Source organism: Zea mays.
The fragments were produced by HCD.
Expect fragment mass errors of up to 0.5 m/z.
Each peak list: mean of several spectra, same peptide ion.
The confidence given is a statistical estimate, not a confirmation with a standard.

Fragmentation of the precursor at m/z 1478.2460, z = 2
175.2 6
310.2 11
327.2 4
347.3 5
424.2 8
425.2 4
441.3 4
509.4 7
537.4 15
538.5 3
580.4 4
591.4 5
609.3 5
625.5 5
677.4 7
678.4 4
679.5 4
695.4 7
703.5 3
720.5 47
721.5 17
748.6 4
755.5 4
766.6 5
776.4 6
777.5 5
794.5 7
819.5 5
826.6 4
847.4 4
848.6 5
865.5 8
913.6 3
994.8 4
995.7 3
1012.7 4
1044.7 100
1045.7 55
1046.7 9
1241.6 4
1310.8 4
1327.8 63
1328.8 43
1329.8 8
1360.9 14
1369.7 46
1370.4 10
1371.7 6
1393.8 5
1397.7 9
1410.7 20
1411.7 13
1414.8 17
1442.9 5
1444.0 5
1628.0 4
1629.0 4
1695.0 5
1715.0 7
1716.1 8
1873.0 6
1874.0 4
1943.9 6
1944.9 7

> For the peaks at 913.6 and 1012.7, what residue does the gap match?
The spacing comes out at 99.1. That corresponds to valine (V), residue mass 99.1.

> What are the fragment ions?
  175.2 y1 +R
  347.3 y3 +TA
  720.5 y6 +PYL
  819.5 y7 +V
  1044.7 y9 +PQ
  1327.8 y12 +PSV
  1442.9 y13 +D
  1628.0 y15 +GQ
  1715.0 y16 +S
  1873.0 y18 +SA
  1369.7 y27^2
  755.5 b7
  826.6 b8 +A
  913.6 b9 +S
  1012.7 b10 +V
  1241.6 b13 +ASA
  1629.0 b17
  703.5 y6-17
  625.5 b6-17
  721.5 y6 M+1
  1045.7 y9 M+1
  1716.1 y16 M+1
  1874.0 y18 M+1

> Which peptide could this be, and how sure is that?
FAPPDNLASVASASGQDPSVPQVPYLTAR
Estimated probability: 99%

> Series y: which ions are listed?
y1, y3, y6, y7, y9, y12, y13, y15, y16, y18 and y27.